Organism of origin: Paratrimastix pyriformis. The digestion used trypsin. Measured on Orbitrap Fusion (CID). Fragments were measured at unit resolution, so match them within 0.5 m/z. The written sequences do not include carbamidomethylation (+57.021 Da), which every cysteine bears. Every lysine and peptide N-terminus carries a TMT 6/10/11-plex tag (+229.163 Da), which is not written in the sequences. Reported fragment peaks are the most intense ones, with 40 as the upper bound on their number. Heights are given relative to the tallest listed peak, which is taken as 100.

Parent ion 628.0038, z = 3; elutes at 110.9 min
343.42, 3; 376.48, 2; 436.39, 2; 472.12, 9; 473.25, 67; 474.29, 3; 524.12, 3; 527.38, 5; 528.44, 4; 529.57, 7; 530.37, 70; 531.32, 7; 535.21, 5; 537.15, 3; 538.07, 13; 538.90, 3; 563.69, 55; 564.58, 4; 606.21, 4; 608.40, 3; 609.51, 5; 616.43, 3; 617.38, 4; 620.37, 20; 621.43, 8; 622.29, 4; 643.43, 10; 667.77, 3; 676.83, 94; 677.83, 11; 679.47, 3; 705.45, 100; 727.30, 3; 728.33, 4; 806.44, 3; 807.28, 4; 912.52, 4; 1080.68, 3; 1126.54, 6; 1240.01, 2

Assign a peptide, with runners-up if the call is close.
CM[Oxidation]AAGADFGLLGPK
Confidence: very strong, 99%
Close rivals: none close

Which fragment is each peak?
- y2, 473.25
- y3, 530.37
- y4, 643.43
- y8^2, 538.07
- b2, 537.15
- b3, 608.40
- b4, 679.47
- b6, 807.28
- b8^2, 535.21
- b9, 1126.54
- b9^2, 563.69
- b10^2, 620.37
- b11^2, 676.83
- b12^2, 705.45
- b11-18^2, 667.77
- y7-18^2 or y7-17^2, 472.12
- y2 iso1, 474.29
- y3 iso1, 531.32

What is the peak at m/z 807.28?
m/z 807.28 is assigned as b6, that is, the first 6 residues (CMAAGA), charge 1+.